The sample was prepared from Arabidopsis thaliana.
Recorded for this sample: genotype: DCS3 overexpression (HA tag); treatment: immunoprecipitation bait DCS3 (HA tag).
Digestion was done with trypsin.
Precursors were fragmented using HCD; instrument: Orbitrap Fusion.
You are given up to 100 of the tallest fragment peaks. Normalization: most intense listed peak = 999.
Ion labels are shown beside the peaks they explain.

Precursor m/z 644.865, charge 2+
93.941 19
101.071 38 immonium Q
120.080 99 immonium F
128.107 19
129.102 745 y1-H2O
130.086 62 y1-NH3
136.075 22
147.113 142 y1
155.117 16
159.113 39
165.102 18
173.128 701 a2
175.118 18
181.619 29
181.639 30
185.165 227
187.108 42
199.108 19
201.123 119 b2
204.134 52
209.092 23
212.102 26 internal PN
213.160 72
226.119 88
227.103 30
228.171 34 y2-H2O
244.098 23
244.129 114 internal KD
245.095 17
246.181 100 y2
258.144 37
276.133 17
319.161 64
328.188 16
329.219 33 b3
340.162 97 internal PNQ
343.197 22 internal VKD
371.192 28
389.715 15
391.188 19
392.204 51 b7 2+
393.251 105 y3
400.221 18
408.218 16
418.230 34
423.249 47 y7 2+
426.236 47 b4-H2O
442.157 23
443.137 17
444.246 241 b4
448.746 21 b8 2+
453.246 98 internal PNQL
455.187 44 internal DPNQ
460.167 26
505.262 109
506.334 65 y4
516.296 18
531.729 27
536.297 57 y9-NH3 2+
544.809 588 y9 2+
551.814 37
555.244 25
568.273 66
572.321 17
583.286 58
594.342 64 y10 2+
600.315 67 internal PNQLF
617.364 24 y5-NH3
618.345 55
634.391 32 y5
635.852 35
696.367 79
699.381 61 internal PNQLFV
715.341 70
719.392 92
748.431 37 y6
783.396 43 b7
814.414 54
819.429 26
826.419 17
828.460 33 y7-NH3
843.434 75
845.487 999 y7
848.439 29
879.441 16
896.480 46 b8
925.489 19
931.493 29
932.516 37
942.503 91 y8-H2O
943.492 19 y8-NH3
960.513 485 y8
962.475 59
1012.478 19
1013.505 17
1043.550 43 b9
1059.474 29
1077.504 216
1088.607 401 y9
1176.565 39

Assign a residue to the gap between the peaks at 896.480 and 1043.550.
Taking the difference yields 147.070, in agreement with phenylalanine (F), residue mass 147.068.

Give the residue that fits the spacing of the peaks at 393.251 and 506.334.
A gap of 113.083 fits leucine or isoleucine (L/I), residue mass 113.084.

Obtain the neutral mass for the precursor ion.
In daltons, 1287.715, from (m/z − 1.00728) × 2.

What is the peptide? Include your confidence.
TVKDPNQLFVK (99%)
Probable co-eluting peptide: IVDNETISVDGK [z=2] - 204.134 = y2 | 213.160 = b2 | 319.161 = y3 | 328.188 = b3 | 418.230 = y4 | 505.262 = y5 | 618.345 = y6 | 719.392 = y7 | 848.439 = y8 | 962.475 = y9 | 1077.504 = y10 | 1176.565 = y11